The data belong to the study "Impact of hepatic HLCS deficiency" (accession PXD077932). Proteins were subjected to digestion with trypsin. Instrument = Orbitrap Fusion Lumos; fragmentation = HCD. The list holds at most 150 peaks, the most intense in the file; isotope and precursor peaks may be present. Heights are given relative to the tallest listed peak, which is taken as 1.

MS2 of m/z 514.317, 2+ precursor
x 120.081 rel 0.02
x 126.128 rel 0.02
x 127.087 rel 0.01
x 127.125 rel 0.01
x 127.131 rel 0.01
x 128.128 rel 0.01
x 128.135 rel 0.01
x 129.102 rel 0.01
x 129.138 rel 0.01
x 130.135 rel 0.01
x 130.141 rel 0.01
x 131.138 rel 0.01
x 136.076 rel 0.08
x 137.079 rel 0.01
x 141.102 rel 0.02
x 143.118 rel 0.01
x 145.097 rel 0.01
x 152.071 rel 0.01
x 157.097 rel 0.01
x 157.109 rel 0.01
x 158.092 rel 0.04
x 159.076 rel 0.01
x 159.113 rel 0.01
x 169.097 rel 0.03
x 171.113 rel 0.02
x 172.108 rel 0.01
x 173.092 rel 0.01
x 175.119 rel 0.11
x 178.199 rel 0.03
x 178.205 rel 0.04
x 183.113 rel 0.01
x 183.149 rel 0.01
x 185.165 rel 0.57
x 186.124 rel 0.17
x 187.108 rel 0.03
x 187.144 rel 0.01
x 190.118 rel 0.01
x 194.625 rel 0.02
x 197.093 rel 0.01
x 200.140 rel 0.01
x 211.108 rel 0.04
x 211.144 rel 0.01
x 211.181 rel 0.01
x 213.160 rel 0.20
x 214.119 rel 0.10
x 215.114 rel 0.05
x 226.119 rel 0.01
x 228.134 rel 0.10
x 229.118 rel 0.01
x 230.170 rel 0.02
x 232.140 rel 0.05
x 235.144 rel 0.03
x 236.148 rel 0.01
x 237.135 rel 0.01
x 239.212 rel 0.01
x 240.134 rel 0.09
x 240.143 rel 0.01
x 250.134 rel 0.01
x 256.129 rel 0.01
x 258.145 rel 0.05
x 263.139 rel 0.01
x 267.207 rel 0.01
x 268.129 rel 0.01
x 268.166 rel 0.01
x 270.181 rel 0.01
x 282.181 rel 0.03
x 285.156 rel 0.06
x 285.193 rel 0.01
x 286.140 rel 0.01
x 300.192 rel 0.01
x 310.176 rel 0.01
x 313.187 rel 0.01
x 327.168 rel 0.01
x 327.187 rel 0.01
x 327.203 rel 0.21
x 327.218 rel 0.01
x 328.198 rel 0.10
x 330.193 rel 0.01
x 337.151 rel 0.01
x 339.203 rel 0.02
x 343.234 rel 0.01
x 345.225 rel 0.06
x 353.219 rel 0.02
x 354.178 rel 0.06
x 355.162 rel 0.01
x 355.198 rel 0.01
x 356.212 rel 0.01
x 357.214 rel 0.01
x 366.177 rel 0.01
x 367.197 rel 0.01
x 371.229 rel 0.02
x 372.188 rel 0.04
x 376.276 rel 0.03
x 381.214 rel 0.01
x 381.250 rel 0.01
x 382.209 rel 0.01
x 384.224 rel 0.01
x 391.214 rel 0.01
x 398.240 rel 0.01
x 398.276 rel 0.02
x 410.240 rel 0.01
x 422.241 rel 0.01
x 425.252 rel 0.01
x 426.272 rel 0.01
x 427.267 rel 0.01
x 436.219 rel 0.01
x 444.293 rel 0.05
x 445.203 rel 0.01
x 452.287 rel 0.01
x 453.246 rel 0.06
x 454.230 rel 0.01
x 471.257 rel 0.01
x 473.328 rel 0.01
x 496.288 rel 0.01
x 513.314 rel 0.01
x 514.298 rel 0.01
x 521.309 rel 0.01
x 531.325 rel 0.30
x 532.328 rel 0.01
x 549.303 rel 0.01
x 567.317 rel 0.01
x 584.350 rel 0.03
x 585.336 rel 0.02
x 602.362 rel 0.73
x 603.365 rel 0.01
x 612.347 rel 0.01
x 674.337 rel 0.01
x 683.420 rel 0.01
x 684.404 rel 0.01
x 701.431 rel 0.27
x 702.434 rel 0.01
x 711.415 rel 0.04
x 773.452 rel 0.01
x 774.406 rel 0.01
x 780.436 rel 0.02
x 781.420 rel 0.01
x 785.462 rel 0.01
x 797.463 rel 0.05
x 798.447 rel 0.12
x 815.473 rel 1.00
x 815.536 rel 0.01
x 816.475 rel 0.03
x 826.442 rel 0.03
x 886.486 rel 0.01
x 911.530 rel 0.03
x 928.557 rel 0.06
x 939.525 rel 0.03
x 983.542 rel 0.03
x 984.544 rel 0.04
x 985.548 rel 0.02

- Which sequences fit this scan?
  VINVASVLGR - very strong

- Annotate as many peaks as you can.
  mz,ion
175.12,y1
232.14,y2
345.23,y3
444.29,y4
531.33,y5
602.36,y6
701.43,y7
815.47,y8
928.56,y9
213.16,b2
327.20,b3
426.27,b4
157.11,y1-H2O
158.09,y1-NH3
215.11,y2-NH3
328.20,y3-NH3
427.27,y4-NH3
585.34,y6-NH3
684.40,y7-NH3
797.46,y8-H2O
798.45,y8-NH3
911.53,y9-NH3
310.18,b3-NH3
567.32,b6-NH3
185.17,a2
398.28,a4
143.12,internal VA-CO
159.08,internal AS
159.11,internal SV-CO
169.10,internal SV-H2O
171.11,internal VA
186.12,internal NV-CO
187.11,internal SV
200.14,internal IN-CO
214.12,internal NV
228.13,internal IN
240.13,internal VAS-H2O
258.15,internal VAS
270.18,internal VLG
282.18,internal SVL-H2O
285.16,internal NVA
300.19,internal SVL
357.21,internal VASV
371.23,internal ASVL
372.19,internal NVAS
398.24,internal INVA
126.13,tag reporter
127.13,tag reporter
127.13,tag reporter
128.13,tag reporter
128.14,tag reporter
129.14,tag reporter
130.14,tag reporter
130.14,tag reporter
131.14,tag reporter
532.33,y5 iso1
603.37,y6 iso1
702.43,y7 iso1
816.48,y8 iso1

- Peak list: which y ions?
  y1, y2, y3, y4, y5, y6, y7, y8 and y9.

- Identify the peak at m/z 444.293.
  Peak m/z 444.293 -> y4: the last 4 residues (VLGR), charge 1+.